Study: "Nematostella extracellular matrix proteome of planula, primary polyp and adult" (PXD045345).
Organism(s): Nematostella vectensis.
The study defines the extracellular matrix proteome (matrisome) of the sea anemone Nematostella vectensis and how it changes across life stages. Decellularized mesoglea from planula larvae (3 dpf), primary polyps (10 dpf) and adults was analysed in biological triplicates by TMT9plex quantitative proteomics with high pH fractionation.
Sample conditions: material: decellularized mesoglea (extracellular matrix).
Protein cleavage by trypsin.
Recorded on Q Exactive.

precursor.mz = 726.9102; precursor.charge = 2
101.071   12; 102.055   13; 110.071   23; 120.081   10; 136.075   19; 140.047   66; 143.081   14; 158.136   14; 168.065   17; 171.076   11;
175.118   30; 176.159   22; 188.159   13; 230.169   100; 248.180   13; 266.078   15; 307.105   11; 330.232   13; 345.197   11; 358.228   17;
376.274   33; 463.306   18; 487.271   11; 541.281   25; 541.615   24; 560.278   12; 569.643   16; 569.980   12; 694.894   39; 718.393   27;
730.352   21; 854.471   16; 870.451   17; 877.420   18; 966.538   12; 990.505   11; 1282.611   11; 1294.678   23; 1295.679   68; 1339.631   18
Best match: (tmt)-QENEFLSK(tmt)
Confidence in the match: 99%
Elemental formula: C59[13C]8H107N13[15N]2O20
Monoisotopic mass: 1451.8026 Da
Bond coverage: 6 of 7
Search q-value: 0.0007
Protein match: Kazrin N-terminal domain-containing protein (NEMVEDRAFT_v1g101137, A7S1Q0)
Organism: Nematostella vectensis
Measured neutral mass: 1451.806 Da
Order taken from the database: N3-E4
Fragment annotation: y1 at 376.274 | y2 at 463.306 | y6 at 966.538 | b1 at 358.228 | b2 at 487.271 | b4 at 730.352 | b5 at 877.420 | b6 at 990.505 | a1 at 330.232 | precursor-NH3++ at 718.393 | imm(Q) at 101.071 | imm(E) at 102.055 | imm(F) at 120.081 | whole tag at 230.169